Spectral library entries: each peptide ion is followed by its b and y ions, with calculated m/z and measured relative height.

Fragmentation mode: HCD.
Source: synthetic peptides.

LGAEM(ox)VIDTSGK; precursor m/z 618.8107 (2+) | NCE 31
mass=620.325, height=100 y6
mass=719.393, height=81 y7
mass=507.241, height=78 y5
mass=866.429, height=58 y8
mass=171.113, height=57 b2
mass=392.214, height=47 y4
mass=1123.530, height=40 y11
mass=242.150, height=31 b3
mass=995.471, height=26 y9
mass=291.166, height=24 y3
mass=204.134, height=19 y2
mass=371.193, height=15 b4
mass=433.718, height=15 y8^2+
mass=498.239, height=15 y9^2+
mass=617.296, height=15 b6
mass=533.758, height=13 y10^2+
mass=1066.509, height=13 y10
mass=518.228, height=12 b5
mass=562.269, height=10 y11^2+
mass=147.113, height=9 y1
mass=845.407, height=6 b8
mass=360.200, height=5 y7^2+
mass=730.380, height=5 b7
mass=946.455, height=1 b9

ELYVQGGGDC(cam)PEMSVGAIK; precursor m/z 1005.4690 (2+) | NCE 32
mass=1377.614, height=100 y14
mass=243.134, height=82 b2
mass=406.197, height=74 b3
mass=931.492, height=64 y9
mass=388.255, height=39 y4
mass=574.356, height=38 y6
mass=1091.522, height=38 y10
mass=1320.592, height=28 y13
mass=1263.571, height=20 y12
mass=1505.672, height=19 y15
mass=147.113, height=16 y1
mass=705.396, height=15 y7
mass=487.324, height=14 y5
mass=1604.741, height=14 y16
mass=1206.549, height=13 y11
mass=505.266, height=11 b4
mass=260.197, height=9 y2
mass=546.265, height=6 y10^2+
mass=331.234, height=4 y3
mass=753.340, height=4 y15^2+
mass=834.439, height=4 y8

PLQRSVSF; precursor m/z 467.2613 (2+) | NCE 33
mass=836.462, height=100 y7
mass=723.378, height=90 y6
mass=166.086, height=53 y1
mass=253.118, height=29 y2
mass=681.404, height=23 b6
mass=582.336, height=16 b5
mass=768.436, height=16 b7
mass=211.144, height=14 b2
mass=291.672, height=14 b5^2+
mass=595.320, height=14 y5
mass=341.206, height=8 b6^2+
mass=384.722, height=7 b7^2+
mass=495.304, height=6 b4
mass=248.156, height=3 b4^2+
mass=339.203, height=2 b3

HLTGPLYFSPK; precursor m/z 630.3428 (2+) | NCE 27
mass=251.150, height=100 b2
mass=1009.535, height=100 y9
mass=244.166, height=26 y2
mass=1122.619, height=21 y10
mass=908.488, height=19 y8
mass=331.198, height=11 y3
mass=1016.520, height=11 b9
mass=352.198, height=9 b3
mass=851.466, height=6 y7
mass=478.266, height=5 y4
mass=782.420, height=5 b7
mass=929.488, height=5 b8
mass=409.219, height=4 b4
mass=619.356, height=4 b6
mass=641.329, height=4 y5
mass=147.113, height=2 y1
mass=391.713, height=2 b7^2+
mass=754.413, height=2 y6
mass=561.813, height=1 y10^2+

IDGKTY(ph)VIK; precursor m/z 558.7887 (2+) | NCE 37
mass=703.343, height=100 y5
mass=147.113, height=80 y1
mass=502.247, height=62 y8^2+
mass=444.733, height=54 y7^2+
mass=1003.486, height=49 y8
mass=888.459, height=48 y7
mass=857.380, height=39 b7
mass=602.295, height=30 y4
mass=260.197, height=25 y2
mass=758.312, height=21 b6
mass=229.118, height=19 b2
mass=416.222, height=13 y6^2+
mass=359.265, height=10 y3
mass=515.282, height=8 b5
mass=831.438, height=8 y6
mass=414.235, height=6 b4
mass=286.140, height=5 b3
mass=970.465, height=5 b8
mass=258.145, height=2 b5^2+

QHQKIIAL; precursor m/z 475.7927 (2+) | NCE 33
mass=203.139, height=100 y2
mass=132.102, height=70 y1
mass=266.125, height=24 b2
mass=394.183, height=24 b3
mass=635.362, height=18 b5
mass=410.245, height=15 b7^2+
mass=411.763, height=13 y7^2+
mass=522.278, height=10 b4
mass=557.402, height=10 y5
mass=685.461, height=8 y6
mass=748.446, height=8 b6
mass=316.223, height=6 y3
mass=819.484, height=5 b7
mass=318.185, height=4 b5^2+
mass=822.520, height=3 y7
mass=374.727, height=2 b6^2+

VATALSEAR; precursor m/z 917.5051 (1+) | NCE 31
mass=246.156, height=100 y2
mass=175.119, height=65 y1
mass=343.198, height=27 b4
mass=456.282, height=22 b5
mass=272.160, height=14 b3
mass=462.231, height=12 y4
mass=646.352, height=11 y6
mass=743.393, height=8 b8
mass=171.113, height=6 b2